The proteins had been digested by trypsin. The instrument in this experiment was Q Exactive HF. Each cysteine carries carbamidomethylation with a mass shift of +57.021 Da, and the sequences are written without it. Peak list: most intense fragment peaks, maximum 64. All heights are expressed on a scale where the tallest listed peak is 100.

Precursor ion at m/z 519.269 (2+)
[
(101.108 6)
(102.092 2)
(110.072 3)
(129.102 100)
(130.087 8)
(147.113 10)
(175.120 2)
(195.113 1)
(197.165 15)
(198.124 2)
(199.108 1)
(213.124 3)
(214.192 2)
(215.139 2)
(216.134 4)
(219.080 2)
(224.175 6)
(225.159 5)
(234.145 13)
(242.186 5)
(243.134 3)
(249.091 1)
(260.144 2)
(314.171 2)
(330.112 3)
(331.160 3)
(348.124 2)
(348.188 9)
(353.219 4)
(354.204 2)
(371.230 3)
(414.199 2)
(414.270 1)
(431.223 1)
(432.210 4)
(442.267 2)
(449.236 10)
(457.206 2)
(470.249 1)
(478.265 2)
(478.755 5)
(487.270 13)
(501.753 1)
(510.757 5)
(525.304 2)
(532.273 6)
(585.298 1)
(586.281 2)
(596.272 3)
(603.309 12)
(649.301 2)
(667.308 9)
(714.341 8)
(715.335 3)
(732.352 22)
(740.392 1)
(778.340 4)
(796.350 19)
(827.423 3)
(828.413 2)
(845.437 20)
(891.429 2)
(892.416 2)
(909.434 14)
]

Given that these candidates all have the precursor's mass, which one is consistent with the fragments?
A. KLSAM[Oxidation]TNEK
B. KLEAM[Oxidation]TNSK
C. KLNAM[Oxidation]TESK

B (KLEAM[Oxidation]TNSK). b and y ions matched to peaks: 5 for A, 12 for B and 6 for C.

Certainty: firm
Fragment assignments: y1-H2O = 129.102 | y7-CH4SO = 732.352 | y8-CH4SO = 845.437 | y7 = 796.350 | y8 = 909.434 | p-CH4SO²⁺ = 487.270 | y2 = 234.145 | y6-CH4SO = 603.309 | y4 = 449.236 | y1 = 147.113 | y6 = 667.308 | y3 = 348.188 | y1-NH3 = 130.087 | a1 = 101.108 | y5-CH4SO = 532.273 | b2-H2O = 224.175 | b2 = 242.186 | p-NH3²⁺ = 510.757 | b2-NH3 = 225.159 | y2-H2O = 216.134 | y7-H2O = 778.340 | b3-H2O = 353.219 | y4-NH3 = 432.210 | y5 = 596.272 | y3-NH3 = 331.160 | internal EAM[Oxidation]-H2O = 330.112 | b3 = 371.230 | b8-CH4SO = 827.423 | b4-NH3²⁺ = 213.124 | a2 = 214.192 | b8 = 891.429 | b3-NH3 = 354.204 | b5-CH4SO = 525.304 | y6-H2O = 649.301 | internal LEA = 314.171 | internal EAM[Oxidation] = 348.124 | b4 = 442.267 | y8-NH3 = 892.416 | b7-CH4SO = 740.392 | a4 = 414.270 | y4-H2O = 431.223